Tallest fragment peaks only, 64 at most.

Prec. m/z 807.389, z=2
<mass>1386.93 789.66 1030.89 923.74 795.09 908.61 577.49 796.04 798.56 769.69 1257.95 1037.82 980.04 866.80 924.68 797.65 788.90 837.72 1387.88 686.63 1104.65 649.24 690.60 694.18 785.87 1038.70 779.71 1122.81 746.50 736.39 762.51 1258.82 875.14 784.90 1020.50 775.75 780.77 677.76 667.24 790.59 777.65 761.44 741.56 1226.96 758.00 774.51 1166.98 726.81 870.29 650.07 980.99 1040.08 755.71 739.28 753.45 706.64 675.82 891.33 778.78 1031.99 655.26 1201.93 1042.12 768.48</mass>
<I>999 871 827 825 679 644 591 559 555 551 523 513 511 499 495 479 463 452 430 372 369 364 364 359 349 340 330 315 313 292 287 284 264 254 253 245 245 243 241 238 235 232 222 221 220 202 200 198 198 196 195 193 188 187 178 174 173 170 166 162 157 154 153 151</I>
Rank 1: NIEGYEAFIEEATK (0.99)
Mods: none
Formula: C72H108N16O26
Bond coverage: 6 of 13
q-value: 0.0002
Residues whose order the peaks leave open: N1-I2, G4-Y5, I9-K14
Peak labels: y5 or b5 (577.49), y6 (690.60), y12++ (694.18), b6 (706.64), b7 (777.65), prec-H2O++ (798.56), y7 (837.72), y8 (908.61), y9 (1037.82), y9 13C (1038.70), y11 (1257.95), y11 13C (1258.82), y12 (1386.93), y12 13C (1387.88)

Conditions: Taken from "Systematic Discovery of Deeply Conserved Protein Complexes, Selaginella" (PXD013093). Origin (species): Selaginella moellendorffii. The sample: run type: fraction series; material: green tissue; extract: native protein extract, size exclusion chromatography; fraction: SEC fraction 03. Protease used: trypsin. Acquisition was done on Orbitrap Fusion Lumos. Fragments were measured at unit resolution, so match them within 0.5 m/z.